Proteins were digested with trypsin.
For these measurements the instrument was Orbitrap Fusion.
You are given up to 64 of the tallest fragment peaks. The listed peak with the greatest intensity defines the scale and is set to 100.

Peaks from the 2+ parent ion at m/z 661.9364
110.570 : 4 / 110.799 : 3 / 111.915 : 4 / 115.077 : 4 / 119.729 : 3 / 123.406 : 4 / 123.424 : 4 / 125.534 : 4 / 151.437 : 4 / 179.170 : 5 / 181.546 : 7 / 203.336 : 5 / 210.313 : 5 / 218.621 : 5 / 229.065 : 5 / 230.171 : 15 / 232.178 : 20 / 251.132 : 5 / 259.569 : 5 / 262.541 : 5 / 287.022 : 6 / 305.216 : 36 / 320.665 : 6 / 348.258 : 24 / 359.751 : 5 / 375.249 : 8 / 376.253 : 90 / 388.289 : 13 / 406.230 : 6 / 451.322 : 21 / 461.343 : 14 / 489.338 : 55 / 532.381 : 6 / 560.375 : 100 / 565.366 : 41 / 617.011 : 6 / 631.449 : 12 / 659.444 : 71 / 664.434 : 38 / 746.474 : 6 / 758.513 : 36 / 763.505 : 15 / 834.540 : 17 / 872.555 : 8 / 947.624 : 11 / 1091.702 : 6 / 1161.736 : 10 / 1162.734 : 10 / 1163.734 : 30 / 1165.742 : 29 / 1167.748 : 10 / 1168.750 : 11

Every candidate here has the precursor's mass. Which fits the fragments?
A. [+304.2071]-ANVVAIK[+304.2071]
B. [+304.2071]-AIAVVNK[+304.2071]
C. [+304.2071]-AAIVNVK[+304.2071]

B
Series b and y, matched ions: 4 for A, 12 for B and 8 for C.

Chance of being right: 99%
Explained peaks: {"y1 +K[+304.2071]": 451.322, "y2 +N": 565.366, "y3 +V": 664.434, "y4 +V": 763.505, "y5 +A": 834.540, "y6 +I": 947.624, "b1 +[+304.2071]-A": 376.253, "b2 +I": 489.338, "b3 +A": 560.375, "b4 +V": 659.444, "b5 +V": 758.513, "b6 +N": 872.555, "y4-NH3": 746.474, "a1": 348.258, "a2": 461.343, "a3": 532.381, "a4": 631.449, "tag ion": 305.216}